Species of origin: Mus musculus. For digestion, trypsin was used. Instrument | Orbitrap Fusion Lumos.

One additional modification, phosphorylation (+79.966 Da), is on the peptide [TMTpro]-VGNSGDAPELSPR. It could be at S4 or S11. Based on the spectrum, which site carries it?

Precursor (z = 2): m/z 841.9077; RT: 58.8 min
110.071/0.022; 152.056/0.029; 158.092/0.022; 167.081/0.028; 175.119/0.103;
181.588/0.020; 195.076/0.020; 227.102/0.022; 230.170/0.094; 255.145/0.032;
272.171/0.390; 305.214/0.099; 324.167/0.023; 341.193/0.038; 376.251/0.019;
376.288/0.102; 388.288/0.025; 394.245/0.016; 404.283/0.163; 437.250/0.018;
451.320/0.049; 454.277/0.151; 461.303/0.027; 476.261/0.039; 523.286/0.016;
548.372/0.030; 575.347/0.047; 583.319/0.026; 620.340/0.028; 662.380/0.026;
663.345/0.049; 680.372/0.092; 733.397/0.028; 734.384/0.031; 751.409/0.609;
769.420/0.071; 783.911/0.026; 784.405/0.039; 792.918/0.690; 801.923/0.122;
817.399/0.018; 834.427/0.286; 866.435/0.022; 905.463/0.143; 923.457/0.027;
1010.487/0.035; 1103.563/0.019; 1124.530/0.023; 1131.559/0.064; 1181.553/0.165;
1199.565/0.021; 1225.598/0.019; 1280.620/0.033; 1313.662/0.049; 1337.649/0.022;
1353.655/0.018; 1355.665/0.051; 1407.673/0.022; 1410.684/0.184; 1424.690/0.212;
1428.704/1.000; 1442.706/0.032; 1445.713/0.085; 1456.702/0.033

Ion evidence (b(6) at 834.427, b(7) at 905.463 and b(9) at 1131.559) fits S11, not S4. [TMTpro]-VGNSGDAPELS[Phospho]PR, modified at S11.

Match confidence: secure, 99%
Assigned peaks: 175.119 = y(1) | 272.171 = y(2) | 404.283 = b(1) | 461.303 = b(2) | 575.347 = b(3) | 662.380 = b(4) | 834.427 = b(6) | 905.463 = b(7) | 1131.559 = b(9) | 158.092 = y(1)-NH3 | 255.145 = y(2)-NH3 | 341.193 = y(3)-H3PO4 | 454.277 = y(4)-H3PO4 | 583.319 = y(5)-H3PO4 | 680.372 = y(6)-H3PO4 | 751.409 = y(7)-H3PO4 | 866.435 = y(8)-H3PO4 | 923.457 = y(9)-H3PO4 | 1010.487 = y(10)-H3PO4 | 1124.530 = y(11)-H3PO4 | 1181.553 = y(12)-H3PO4 | 817.399 = b(6)-NH3 | 1313.662 = b(11)-H3PO4 | 376.288 = a(1) | 1103.563 = a(9) | 792.918 = prec-H3PO4^2 | 227.102 = int(PE) | 305.214 = whole tag